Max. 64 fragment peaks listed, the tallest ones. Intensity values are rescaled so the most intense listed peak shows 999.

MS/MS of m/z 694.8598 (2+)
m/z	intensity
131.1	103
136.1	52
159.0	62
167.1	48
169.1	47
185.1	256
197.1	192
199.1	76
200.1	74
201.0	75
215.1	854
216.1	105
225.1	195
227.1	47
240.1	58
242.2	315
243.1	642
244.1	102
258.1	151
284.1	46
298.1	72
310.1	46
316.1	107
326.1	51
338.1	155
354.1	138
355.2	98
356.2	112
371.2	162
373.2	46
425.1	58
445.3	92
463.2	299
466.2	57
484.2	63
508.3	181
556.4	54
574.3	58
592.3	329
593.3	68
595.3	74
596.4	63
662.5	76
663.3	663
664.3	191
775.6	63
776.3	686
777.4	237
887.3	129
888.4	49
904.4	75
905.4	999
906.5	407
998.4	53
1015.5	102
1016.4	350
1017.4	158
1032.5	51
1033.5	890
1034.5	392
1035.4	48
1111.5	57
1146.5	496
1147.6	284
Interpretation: ELLQELAEFMR[Label:13C(6)15N(4)]
Match confidence: 99%
PTMs: a heavy SILAC label on R11
Molecular formula: C55[13C]6H99N11[15N]4O19S
Theoretical neutral mass: 1387.7045 Da
Share of listed intensity explained: 78%
Bonds covered: 9 of 10
Precursor neutral mass: 1387.705 Da
Order not fixed by the main ion series: E1-L2
Peak annotations:
- 185.1: y1 +R[Label:13C(6)15N(4)]
- 316.1: y2 +M
- 463.2: y3 +F
- 592.3: y4 +E
- 663.3: y5 +A
- 776.3: y6 +L
- 905.4: y7 +E
- 1033.5: y8 +Q
- 1146.5: y9 +L
- 243.1: b2 +EL
- 356.2: b3 +L
- 484.2: b4 +Q
- 167.1: y1-H2O
- 298.1: y2-H2O
- 445.3: y3-H2O
- 574.3: y4-H2O
- 887.3: y7-H2O
- 1015.5: y8-H2O
- 1016.4: y8-NH3
- 508.3: y8-H2O++
- 225.1: b2-H2O
- 338.1: b3-H2O
- 466.2: b4-H2O
- 595.3: b5-H2O
- 215.1: a2
- 593.3: y4 iso1
- 664.3: y5 iso1
- 777.4: y6 iso1
- 906.5: y7 iso1
- 1017.4: y8-NH3 iso1
- 1034.5: y8 iso1
- 1147.6: y9 iso1

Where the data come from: Derived from Homo sapiens. Acquisition was done on Orbitrap Fusion. Expect fragment mass errors of up to 0.5 m/z.